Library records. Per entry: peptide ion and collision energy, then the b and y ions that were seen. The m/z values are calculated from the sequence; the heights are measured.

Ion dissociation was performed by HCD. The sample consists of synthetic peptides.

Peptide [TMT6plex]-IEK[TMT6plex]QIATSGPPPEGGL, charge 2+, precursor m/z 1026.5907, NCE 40
132.10 4 y1
189.12 5 y2
246.14 2 y3
343.25 20 b1
375.19 4 y4
472.24 33 y5
472.30 19 b2
569.29 100 y6
665.41 36 b8^2
666.35 21 y7
693.92 64 b9^2
723.37 2 y8
742.45 9 b10^2
790.97 1 b11^2
829.55 19 b3
957.61 36 b4
1070.70 18 b5
1141.73 13 b6
1242.78 5 b7
1329.81 4 b8
1386.84 5 b9

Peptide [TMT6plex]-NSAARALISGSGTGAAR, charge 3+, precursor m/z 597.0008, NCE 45
175.12 100 y1
246.16 7 y2
317.19 4 y3
344.21 11 b1
365.21 15 b5^2
374.21 9 y4
400.73 4 b6^2
431.25 19 b2
457.27 9 b7^2
475.26 5 y5
502.28 33 b3
513.82 9 b8^2
532.28 11 y6
557.33 6 b9^2
573.32 20 b4
585.84 11 b10^2
608.84 3 y13^2
619.32 9 y7
629.36 13 b11^2
644.36 6 y14^2
657.87 13 b12^2
676.34 20 y8
708.39 7 b13^2
723.39 8 y16^2
729.42 3 b5
736.90 16 b14^2
763.37 53 y9
772.42 6 b15^2
807.94 5 b16^2
876.45 26 y10
989.54 12 y11
1060.57 16 y12

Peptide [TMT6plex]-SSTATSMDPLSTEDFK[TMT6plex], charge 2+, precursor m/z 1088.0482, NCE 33
317.20 15 b1
376.28 23 y1
404.23 12 b2
505.28 18 b3
523.34 82 y2
576.32 26 b4
638.37 18 y3
677.37 21 b5
764.40 16 b6
767.41 7 y4
868.46 11 y5
895.44 9 b7
955.49 13 y6
1010.47 100 b8
1068.58 2 y7
1107.52 2 b9
1165.63 64 y8
1220.60 5 b10
1280.66 7 y9
1307.64 1 b11
1411.70 2 y10
1498.73 3 y11
1537.73 1 b13
1599.78 2 y12
1652.75 3 b14
1670.81 1 y13

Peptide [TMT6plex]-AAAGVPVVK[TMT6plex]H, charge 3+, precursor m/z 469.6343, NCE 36
156.08 38 y1
257.17 7 y2^2
301.21 6 b1
306.71 15 y3^2
356.24 6 y4^2
372.24 8 b2
404.77 23 y5^2
443.28 13 b3
500.30 100 b4
513.33 38 y2
599.37 83 b5
612.40 30 y3
626.41 12 b9^2
696.42 1 b6
711.47 9 y4
795.49 7 b7
808.52 13 y5
894.56 2 b8

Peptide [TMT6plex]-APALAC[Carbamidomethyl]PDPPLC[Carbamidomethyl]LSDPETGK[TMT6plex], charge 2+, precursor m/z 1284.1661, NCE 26
301.21 12 b1
376.28 2 y1
433.30 3 y2
469.30 2 b3
534.34 5 y3
582.38 8 b4
653.42 12 b5
760.44 67 y5
771.91 3 y12^2
813.45 26 b6
875.47 4 y6
877.95 3 y14^2
957.96 3 y15^2
962.50 3 y7
1025.53 100 b8
1075.58 2 y8
1134.07 20 y19^2
1542.80 39 y12
1754.88 3 y14
1807.89 6 b15

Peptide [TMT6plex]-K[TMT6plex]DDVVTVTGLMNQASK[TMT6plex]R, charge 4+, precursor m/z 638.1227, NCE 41
175.12 10 y1
294.22 2 b1^2
345.73 2 y4^2
351.73 18 b2^2
409.24 100 b3^2
458.78 19 b4^2
466.78 2 y6^2
508.31 17 b5^2
532.30 4 y7^2
558.84 19 b6^2
588.84 2 y8^2
608.37 8 b7^2
617.35 7 y9^2
619.41 2 y3
658.89 4 b8^2
667.87 12 y10^2
687.41 12 b9^2
690.45 2 y4
717.41 6 y11^2
743.95 3 b10^2
767.93 9 y12^2
792.46 3 b16^3
817.48 9 b3
867.00 3 y14^2
916.55 3 b4
924.51 1 y15^2
932.55 3 y6
1015.62 2 b5
1063.59 3 y7
1116.67 1 b6
1233.69 3 y9
1334.74 4 y10
1433.81 1 y11
1534.86 1 y12

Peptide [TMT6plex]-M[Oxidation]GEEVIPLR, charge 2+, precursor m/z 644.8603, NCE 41
175.12 100 y1
288.20 4 y2
377.21 4 b1
385.26 44 y3
498.34 13 y4
563.27 4 b3
597.41 30 y5
692.31 22 b4
726.45 21 y6
791.38 15 b5
855.49 10 y7
904.46 5 b6
912.51 65 y8

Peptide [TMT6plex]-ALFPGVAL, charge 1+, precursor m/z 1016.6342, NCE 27
301.21 8 b1
414.29 30 b2
456.28 18 y5
561.36 100 b3
603.35 7 y6
658.41 2 b4
715.43 8 b5
814.50 31 b6
885.54 25 b7

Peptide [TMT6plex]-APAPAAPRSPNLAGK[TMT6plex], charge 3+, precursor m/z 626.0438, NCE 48
301.21 100 b1
376.28 17 y1
398.26 16 b2
433.30 45 y2
469.30 55 b3
481.29 3 b8^2
504.33 35 y3
566.35 3 b4
584.85 4 y9^2
617.42 11 y4
630.36 1 b11^2
637.39 23 b5
655.89 2 y11^2
704.42 6 y12^2
708.42 16 b6
739.94 1 y13^2
788.46 4 y14^2
828.51 13 y6
915.55 6 y7
1407.83 2 y12

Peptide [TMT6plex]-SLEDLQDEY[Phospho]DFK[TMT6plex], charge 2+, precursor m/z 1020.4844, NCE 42
317.20 67 b1
376.28 51 y1
430.29 21 b2
523.34 67 y2
559.33 30 b3
638.37 13 y3
674.36 100 b4
787.44 16 b5
881.40 4 y4
915.50 7 b6
1010.44 5 y5
1030.53 19 b7
1159.57 6 b8

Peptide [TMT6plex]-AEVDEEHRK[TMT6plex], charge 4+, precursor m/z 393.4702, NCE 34
266.69 3 y2^2
301.21 50 b1
335.22 38 y3^2
376.28 12 y1
399.74 18 y4^2
430.25 100 b2
464.26 50 y5^2
521.78 74 y6^2
529.32 12 b3
571.31 4 y7^2
644.35 9 b4

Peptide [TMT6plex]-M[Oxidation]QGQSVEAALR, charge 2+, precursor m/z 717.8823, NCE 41
175.12 100 y1
288.20 10 y2
359.24 9 y3
377.21 8 b1
430.28 68 y4
505.26 3 b2
559.32 11 y5
562.29 4 b3
658.39 15 y6
690.34 7 b4
745.42 16 y7
777.38 8 b5
873.48 7 y8
876.44 3 b6
930.50 33 y9
1005.49 3 b7
1058.56 28 y10
1076.52 2 b8

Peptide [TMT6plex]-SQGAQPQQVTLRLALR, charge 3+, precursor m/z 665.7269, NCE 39
175.12 100 y1
288.20 7 y2
314.72 2 y5^2
317.20 21 b1
359.24 8 y3
371.26 4 y6^2
421.78 3 y7^2
445.26 14 b2
471.32 4 y8^2
472.32 15 y4
502.28 34 b3
535.35 3 y9^2
573.32 64 b4
647.90 29 y11^2
701.38 91 b5
711.93 5 y12^2
741.51 1 y6
747.45 3 y13^2
762.43 7 b12^2
775.96 12 y14^2
818.97 6 b13^2
839.99 9 y15^2
842.56 2 y7
854.49 17 b14^2
911.03 18 b15^2
926.49 6 b7
941.63 2 y8
1069.68 1 y9
1294.80 3 y11

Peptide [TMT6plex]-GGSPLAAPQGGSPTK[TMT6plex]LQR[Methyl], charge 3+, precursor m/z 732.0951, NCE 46
189.13 26 y1
287.19 8 b1
317.19 3 y2
344.21 14 b2
430.28 2 y3
431.25 100 b3
493.32 3 y6^2
528.30 4 b4
593.86 1 y9^2
641.38 59 b5
657.89 2 y10^2
706.41 3 y11^2
712.42 37 b6
783.46 12 b7
985.64 3 y6
1129.69 1 y8
1186.71 4 y9
1314.77 2 y10
1411.82 5 y11